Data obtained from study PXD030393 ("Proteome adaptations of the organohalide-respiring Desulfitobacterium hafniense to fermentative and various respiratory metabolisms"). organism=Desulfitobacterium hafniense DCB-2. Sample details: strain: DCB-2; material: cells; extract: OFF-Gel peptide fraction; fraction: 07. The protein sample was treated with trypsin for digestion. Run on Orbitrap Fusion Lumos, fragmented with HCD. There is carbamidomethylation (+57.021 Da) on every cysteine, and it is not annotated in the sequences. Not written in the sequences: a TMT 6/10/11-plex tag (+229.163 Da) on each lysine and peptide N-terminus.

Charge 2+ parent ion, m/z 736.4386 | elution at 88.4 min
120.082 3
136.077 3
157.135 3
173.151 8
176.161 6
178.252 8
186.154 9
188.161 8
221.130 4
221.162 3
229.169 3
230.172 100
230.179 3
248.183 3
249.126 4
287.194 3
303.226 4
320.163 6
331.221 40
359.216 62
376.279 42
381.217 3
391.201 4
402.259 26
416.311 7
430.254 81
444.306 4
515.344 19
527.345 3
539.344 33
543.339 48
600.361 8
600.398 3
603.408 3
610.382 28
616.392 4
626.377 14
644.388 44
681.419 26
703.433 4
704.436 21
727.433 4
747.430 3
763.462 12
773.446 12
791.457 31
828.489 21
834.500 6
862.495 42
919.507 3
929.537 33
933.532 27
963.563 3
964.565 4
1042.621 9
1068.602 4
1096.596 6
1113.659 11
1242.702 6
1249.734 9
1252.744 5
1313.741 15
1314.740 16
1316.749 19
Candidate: EAITFAAYK - confident
Modified residues: only the fixed ones | Formula: C64[13C]8H112N12[15N]2O18 | Precursor mass error: +9.4 ppm | Share of listed intensity explained: 80% | Taxon: Desulfitobacterium hafniense | Residues the ladder does not order: none
Annotated peaks: {"230.172": "cleaved tag", "430.254": "b2", "359.216": "b1", "543.339": "b3", "644.388": "b4", "376.279": "y1", "862.495": "b6", "331.221": "a1", "539.344": "y2", "929.537": "y6", "791.457": "b5", "610.382": "y3", "933.532": "b7", "402.259": "a2", "681.419": "y4", "828.489": "y5", "515.344": "a3", "626.377": "b4-H2O", "763.462": "a5", "773.446": "b5-H2O", "1113.659": "y8", "1042.621": "y7", "1096.596": "b8", "320.163": "internal TFA", "834.500": "a6", "616.392": "a4", "221.130": "internal TF-CO", "727.433": "precursor-H2O++", "391.201": "internal TFAA", "1068.602": "a8", "249.126": "internal TF", "136.077": "immonium Y", "120.082": "immonium F"}